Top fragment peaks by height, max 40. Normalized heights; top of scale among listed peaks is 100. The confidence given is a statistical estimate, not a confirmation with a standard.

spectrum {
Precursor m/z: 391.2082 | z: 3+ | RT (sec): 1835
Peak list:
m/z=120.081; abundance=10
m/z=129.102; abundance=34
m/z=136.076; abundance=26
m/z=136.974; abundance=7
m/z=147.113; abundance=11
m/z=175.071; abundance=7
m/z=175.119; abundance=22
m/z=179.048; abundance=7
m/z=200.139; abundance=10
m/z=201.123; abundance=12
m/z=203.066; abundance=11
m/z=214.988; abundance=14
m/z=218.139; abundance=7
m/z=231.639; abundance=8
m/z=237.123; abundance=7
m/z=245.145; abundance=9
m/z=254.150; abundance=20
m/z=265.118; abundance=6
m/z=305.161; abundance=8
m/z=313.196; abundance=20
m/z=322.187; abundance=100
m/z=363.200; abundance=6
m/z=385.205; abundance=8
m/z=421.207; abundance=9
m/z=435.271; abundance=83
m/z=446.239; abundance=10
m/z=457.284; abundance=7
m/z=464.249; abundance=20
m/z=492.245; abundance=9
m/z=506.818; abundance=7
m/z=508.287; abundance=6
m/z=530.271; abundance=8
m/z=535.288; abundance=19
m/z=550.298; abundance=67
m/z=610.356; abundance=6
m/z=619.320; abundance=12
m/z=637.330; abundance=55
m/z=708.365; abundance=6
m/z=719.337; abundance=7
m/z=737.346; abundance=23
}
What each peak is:
322.187  y2
435.271  y3
550.298  y4
637.330  y5
136.076  Imm-Y
737.346  b7
175.119  y1
464.249  b4
535.288  b5
619.320  y5-18
203.066  int(SD)
120.081  Imm-F
446.239  b4-18
200.139  b2
305.161  y2-17
385.205  prec-18^3+
218.139  y3^2+
237.123  int(YT-28)
175.071  int(SD-28)
719.337  b7-18
265.118  int(YT)
708.365  y6
363.200  b3
Rank 1: AKYTASDLFR
Estimated confidence: secure, 99%
Modified residues: none
Elemental formula: C53H82N14O16
Mass error: -0.5 ppm
Matched intensity: 73%
Observed mass: 1170.603 Da
Residues whose order the peaks leave open: A1-K2

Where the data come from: The sample: run type: standard. Precursor fragmentation: HCD. Source: synthetic peptides.